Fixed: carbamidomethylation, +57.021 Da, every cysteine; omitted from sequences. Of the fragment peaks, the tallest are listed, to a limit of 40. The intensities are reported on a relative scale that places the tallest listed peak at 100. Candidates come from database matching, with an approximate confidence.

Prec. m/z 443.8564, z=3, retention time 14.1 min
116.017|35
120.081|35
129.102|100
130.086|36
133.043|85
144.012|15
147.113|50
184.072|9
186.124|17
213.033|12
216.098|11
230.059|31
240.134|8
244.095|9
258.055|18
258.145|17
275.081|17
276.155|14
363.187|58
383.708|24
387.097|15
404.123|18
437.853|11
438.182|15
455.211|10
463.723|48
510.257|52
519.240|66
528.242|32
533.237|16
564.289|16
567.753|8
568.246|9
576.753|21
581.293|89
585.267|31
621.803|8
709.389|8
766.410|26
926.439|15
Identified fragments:
y1 147.113
y2 276.155
y3 363.187
y4 510.257
y5 581.293
y6 709.389
y7 766.410
y7^2 383.708
y8 926.439
y8^2 463.723
y9^2 528.242
y10^2 585.267
b2 275.081
b3 404.123
y1-18 129.102
y1-17 130.086
y2-18 258.145
y8-17^2 455.211
y9-18^2 519.240
y10-17^2 576.753
b2-17 258.055
b3-17 387.097
a1 133.043
precursor-18^3 437.853
precursor-17^3 438.182
GK internal 186.124
NE-28 internal 216.098
NE internal 244.095
immonium F 120.081
Putative IDs:
1. CNECGKAFSEK (confidence 99%)
PTMs: only the fixed ones
Formula: C53H84N16O20S2
Error: -1.2 ppm
Neutral mass: 1328.547 Da

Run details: Fragmentation was done with HCD. Origin: chemical peptide synthesis.